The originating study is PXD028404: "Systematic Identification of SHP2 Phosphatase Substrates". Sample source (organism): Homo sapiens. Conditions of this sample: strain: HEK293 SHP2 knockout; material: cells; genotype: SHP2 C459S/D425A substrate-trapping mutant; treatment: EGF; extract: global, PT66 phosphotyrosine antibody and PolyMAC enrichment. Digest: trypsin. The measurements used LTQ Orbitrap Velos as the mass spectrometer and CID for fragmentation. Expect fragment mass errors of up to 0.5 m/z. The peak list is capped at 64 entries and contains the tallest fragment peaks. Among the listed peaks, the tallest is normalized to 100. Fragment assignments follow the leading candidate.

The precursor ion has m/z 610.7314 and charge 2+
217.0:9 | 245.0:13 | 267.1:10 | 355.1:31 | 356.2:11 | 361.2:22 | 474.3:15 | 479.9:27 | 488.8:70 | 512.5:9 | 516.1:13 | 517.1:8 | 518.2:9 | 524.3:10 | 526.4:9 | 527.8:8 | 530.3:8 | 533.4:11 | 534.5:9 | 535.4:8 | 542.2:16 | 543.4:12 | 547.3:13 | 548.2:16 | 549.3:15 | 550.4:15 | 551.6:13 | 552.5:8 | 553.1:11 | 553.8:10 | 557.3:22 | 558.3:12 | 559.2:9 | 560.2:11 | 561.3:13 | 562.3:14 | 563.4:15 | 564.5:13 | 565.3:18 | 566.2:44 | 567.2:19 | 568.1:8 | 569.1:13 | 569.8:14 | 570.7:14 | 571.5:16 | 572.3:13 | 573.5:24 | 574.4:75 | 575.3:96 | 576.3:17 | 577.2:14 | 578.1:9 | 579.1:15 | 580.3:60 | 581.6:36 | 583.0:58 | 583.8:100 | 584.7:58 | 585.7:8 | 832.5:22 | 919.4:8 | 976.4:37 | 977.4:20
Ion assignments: 488.8 (y8^2), 976.4 (y8), 832.5 (y6), 361.2 (y3), 977.4 (y8 M+1), 474.3 (y4), 245.0 (b2), 217.0 (a2), 919.4 (y7)
Interpretation: DEGSY(ph)DLGER
Estimated confidence: 0.80
Other contenders: DEGS(ph)YDLGER [0.10]
From protein: Syndecan-2 (SDC2, P34741)
Taxon: Homo sapiens
Precursor neutral mass: 1219.448 Da